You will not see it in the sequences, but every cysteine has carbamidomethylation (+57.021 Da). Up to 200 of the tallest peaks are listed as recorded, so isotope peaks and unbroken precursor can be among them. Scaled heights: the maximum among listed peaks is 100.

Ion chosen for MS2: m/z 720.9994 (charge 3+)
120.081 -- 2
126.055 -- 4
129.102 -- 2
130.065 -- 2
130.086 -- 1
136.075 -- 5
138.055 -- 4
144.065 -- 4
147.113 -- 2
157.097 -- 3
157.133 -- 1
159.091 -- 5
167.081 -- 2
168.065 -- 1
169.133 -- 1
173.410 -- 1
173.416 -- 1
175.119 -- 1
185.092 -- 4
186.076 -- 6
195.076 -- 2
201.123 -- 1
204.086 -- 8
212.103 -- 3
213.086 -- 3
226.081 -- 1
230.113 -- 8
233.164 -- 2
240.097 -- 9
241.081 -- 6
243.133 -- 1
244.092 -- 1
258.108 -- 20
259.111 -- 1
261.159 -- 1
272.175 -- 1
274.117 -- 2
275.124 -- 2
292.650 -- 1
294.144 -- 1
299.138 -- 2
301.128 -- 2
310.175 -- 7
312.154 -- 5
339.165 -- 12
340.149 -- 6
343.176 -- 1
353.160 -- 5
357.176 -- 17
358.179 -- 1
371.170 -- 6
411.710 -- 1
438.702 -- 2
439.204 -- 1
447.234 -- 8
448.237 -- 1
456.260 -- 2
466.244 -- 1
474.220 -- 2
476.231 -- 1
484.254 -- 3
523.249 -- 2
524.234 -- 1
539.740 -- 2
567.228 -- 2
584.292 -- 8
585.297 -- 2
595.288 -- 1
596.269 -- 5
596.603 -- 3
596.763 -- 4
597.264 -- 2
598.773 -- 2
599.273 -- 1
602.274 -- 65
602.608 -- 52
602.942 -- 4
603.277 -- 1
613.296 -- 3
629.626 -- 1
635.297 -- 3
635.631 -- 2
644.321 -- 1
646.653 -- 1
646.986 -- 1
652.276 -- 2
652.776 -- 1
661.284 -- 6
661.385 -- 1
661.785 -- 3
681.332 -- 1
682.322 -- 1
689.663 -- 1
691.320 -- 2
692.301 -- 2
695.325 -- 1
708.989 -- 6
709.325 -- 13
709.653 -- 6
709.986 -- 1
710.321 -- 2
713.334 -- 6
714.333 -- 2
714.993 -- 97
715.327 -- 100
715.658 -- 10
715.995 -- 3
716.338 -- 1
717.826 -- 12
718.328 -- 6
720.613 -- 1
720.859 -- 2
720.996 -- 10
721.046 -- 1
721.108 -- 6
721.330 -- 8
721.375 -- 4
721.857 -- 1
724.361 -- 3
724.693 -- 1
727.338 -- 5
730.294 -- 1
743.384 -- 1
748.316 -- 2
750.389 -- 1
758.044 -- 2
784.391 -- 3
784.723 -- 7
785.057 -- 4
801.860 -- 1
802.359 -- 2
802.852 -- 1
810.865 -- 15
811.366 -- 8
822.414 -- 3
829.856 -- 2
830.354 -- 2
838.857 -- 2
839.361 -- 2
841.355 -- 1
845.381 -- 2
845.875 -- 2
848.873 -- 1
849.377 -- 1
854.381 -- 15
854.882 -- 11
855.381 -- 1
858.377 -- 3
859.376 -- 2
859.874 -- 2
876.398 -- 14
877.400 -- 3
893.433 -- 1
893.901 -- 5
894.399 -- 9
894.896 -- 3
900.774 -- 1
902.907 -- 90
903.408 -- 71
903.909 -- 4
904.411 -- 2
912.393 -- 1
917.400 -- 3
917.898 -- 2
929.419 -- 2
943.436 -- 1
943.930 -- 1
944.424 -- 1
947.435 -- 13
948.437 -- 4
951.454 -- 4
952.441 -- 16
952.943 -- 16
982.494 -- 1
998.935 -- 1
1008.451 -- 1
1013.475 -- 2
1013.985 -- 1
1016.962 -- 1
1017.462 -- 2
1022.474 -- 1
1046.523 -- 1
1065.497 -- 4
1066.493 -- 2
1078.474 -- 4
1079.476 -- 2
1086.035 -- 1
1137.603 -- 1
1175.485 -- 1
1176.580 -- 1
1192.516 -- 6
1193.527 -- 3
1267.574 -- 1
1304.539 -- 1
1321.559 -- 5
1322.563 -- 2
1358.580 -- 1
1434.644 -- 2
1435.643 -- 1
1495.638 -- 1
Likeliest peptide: QEVPSWLENMAYEHHYK
Estimated confidence: near certain, 99%
Chemical formula: C98H137N25O29S; Error: +1.3 ppm; Explained intensity: 84%; Backbone bonds with an ion: 16 of 16; Neutral mass: 2159.976 Da; Stretches of unproven order: none
Assignments: 129.102: y1-H2O | 130.086: y1-NH3 | 136.075: Y immonium | 147.113: y1 | 157.097: internal-PS-CO | 159.091: W immonium | 167.081: internal-PS-H2O | 185.092: internal-PS | 226.081: internal-EN-H2O | 230.113: a2 | 240.097: b2-H2O | 241.081: b2-NH3 | 243.133: internal-LE | 244.092: internal-EN | 258.108: b2 | 259.111: b2 13C | 274.117: internal-SW | 275.124: internal-HH | 292.650: y4++ | 301.128: internal-HY | 310.175: y2 | 339.165: b3-H2O | 340.149: b3-NH3 | 353.160: internal-PSW-H2O | 357.176: b3 | 358.179: b3 13C | 371.170: internal-PSW | 438.702: y6++ | 439.204: y6++ 13C | 447.234: y3 | 448.237: y3 13C | 474.220: y7++ | 484.254: internal-PSWL | 523.249: b5-H2O | 524.234: b5-NH3 | 539.740: y8++ | 567.228: internal-YEHH | 584.292: y4 | 585.297: y4 13C | 596.763: y9++ | 597.264: y9++ 13C | 602.274: y14+++ | 602.608: y14+++ 13C | 602.942: y14+++ 13C2 | 603.277: y14+++ 13C3 | 613.296: internal-PSWLE | 635.297: y15+++ | 635.631: y15+++ 13C | 652.276: y10-H2O++ | 652.776: y10-H2O++ 13C | 661.284: y10++ | 661.785: y10++ 13C | 695.325: y5-H2O | 709.325: b6-H2O | 713.334: y5 | 714.333: y5 13C | 714.993: p-H2O+++ | 715.327: p-H2O+++ 13C | 715.658: p-H2O+++ 13C2 | 715.995: p-H2O+++ 13C3 | 717.826: y11++ | 718.328: y11++ 13C | 720.996: p+++ | 721.330: p+++ 13C | 727.338: b6 | 801.860: y12-H2O++ | 802.359: y12-NH3++ | 810.865: y12++ | 811.366: y12++ 13C | 822.414: b7-H2O | 845.381: y13-H2O++ | 845.875: y13-NH3++ | 848.873: b14-H2O++ | 849.377: b14-H2O++ 13C | 854.381: y13++ | 854.882: y13++ 13C | 855.381: y13++ 13C2 | 876.398: y6 | 877.400: y6 13C | 893.901: y14-H2O++ | 894.399: y14-NH3++ | 894.896: y14-NH3++ 13C | 902.907: y14++ | 903.408: y14++ 13C | 903.909: y14++ 13C2 | 904.411: y14++ 13C3 | 917.400: b15-H2O++ | 917.898: b15-H2O++ 13C | 929.419: y7-H2O | 943.436: y15-H2O++ | 943.930: y15-H2O++ 13C | 944.424: y15-H2O++ 13C2 | 947.435: y7 | 948.437: y7 13C | 951.454: b8-H2O | 952.441: y15++ | 952.943: y15++ 13C | 998.935: b16-H2O++ | 1008.451: y16-NH3++ | 1016.962: y16++ | 1017.462: y16++ 13C | 1065.497: b9-H2O | 1066.493: b9-H2O 13C | 1078.474: y8 | 1079.476: y8 13C | 1175.485: y9-NH3 | 1192.516: y9 | 1193.527: y9 13C | 1267.574: b11-H2O | 1304.539: y10-NH3 | 1321.559: y10 | 1322.563: y10 13C | 1434.644: y11 | 1435.643: y11 13C

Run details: Organism: Homo sapiens. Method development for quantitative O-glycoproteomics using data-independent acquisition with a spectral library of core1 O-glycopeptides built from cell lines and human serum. Sample conditions: material: cells; extract: tryptic digest, VVA lectin enrichment (Tn glycopeptides). Peptides were produced with trypsin as the protease. Fragmentation was carried out by HCD, with Orbitrap Fusion as the instrument.